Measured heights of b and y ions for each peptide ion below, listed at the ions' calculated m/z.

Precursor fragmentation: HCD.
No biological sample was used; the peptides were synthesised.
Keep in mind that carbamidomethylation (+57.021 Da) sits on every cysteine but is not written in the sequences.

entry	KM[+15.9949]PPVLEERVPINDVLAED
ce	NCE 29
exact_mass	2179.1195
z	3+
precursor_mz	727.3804
# M/Z, abundance (%), annotation
134.045, 14.6, y1
263.087, 21.6, y2
276.138, 18.5, b2
334.124, 16.0, y3
341.701, 1.3, b6++
406.223, 1.8, b7++
447.209, 6.8, y4
548.795, 6.2, b9++
569.312, 6.6, b5
598.329, 25.5, b10++
646.855, 1.7, b11++
682.396, 3.4, b6
703.397, 15.9, b12++
760.419, 6.5, b13++
811.438, 1.6, b7
817.932, 100.0, b14++
867.466, 96.0, b15++
924.008, 30.5, b16++
959.527, 22.0, b17++
1026.520, 1.6, y18++

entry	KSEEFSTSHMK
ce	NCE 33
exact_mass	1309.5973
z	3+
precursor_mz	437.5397
# M/Z, abundance (%), annotation
147.113, 34.7, y1
173.092, 0.8, b3++
208.110, 8.3, y3++
216.134, 11.3, b2
251.626, 8.3, y4++
278.153, 44.4, y2
302.150, 12.8, y5++
345.177, 18.4, b3
345.666, 12.3, y6++
354.664, 2.3, b6++
415.212, 50.8, y3
419.200, 3.9, y7++
474.219, 80.7, b4
483.721, 2.6, y8++
502.244, 76.3, y4
582.753, 2.7, b10++
591.758, 4.2, y10++
603.292, 89.6, y5
621.288, 29.8, b5
690.324, 100.0, y6
708.320, 7.5, b6
837.392, 22.4, y7
896.400, 4.0, b8
966.435, 11.1, y8

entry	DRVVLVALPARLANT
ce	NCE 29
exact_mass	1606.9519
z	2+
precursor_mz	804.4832
# M/Z, abundance (%), annotation
234.108, 1.6, y2
272.135, 7.7, b2
371.204, 2.4, b3
470.272, 1.1, b4
583.356, 2.5, b5
595.872, 8.3, b11++
652.414, 2.0, b12++
682.425, 3.7, b6
687.933, 4.7, b13++
742.421, 10.3, y7
744.954, 12.1, b14++
746.970, 100.0, y14++
753.462, 4.2, b7
855.505, 3.5, y8
866.546, 14.0, b8
926.542, 11.0, y9
1025.610, 8.0, y10
1138.694, 6.4, y11
1237.763, 4.6, y12
1336.831, 6.6, y13